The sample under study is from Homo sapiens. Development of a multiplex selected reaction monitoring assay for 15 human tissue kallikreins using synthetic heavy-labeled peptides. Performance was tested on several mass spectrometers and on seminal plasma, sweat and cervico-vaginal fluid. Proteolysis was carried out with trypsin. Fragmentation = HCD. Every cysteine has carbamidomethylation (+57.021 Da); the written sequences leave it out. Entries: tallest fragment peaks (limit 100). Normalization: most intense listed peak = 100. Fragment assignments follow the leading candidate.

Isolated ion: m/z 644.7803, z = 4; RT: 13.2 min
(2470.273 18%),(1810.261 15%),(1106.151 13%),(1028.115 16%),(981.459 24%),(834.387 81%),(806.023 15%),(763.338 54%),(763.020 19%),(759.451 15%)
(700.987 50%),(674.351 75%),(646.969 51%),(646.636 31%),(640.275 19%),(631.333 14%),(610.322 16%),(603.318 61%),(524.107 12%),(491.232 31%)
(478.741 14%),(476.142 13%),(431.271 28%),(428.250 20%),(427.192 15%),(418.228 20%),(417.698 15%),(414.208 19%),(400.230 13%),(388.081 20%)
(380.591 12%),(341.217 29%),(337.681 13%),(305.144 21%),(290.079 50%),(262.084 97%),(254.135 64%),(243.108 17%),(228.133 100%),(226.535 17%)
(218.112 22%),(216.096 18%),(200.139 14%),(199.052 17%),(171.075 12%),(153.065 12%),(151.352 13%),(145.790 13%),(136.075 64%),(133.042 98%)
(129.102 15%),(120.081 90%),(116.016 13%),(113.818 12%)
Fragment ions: 120.08 (imm(F)) | 133.04 (a1) | 136.08 (imm(Y)) | 200.14 (int(KA)) | 262.08 (a2) | 290.08 (b2) | 337.68 (y7(2+)) | 417.70 (y8(2+)) | 431.27 (y4) | 476.14 (b4) | 491.23 (y9(2+)) | 603.32 (y6) | 640.28 (precursor-H2O(4+)) | 646.64 (y17(3+)) | 646.97 (y17(3+) iso1) | 674.35 (y7) | 700.99 (y18(3+)) | 763.02 (y20(3+)) | 806.02 (y21(3+)) | 834.39 (y8) | 981.46 (y9)
Peptide: CEDAYPRQIDDTMFCAGDKAGR
P(correct): 0.90
Error: +1.2 ppm; Protein match: Kallikrein-5 (KLK5, Q9Y337); Neutral mass: 2575.092 Da; Residues whose order the peaks leave open: D3-A4, P6-M13, G17-D18, K19-R22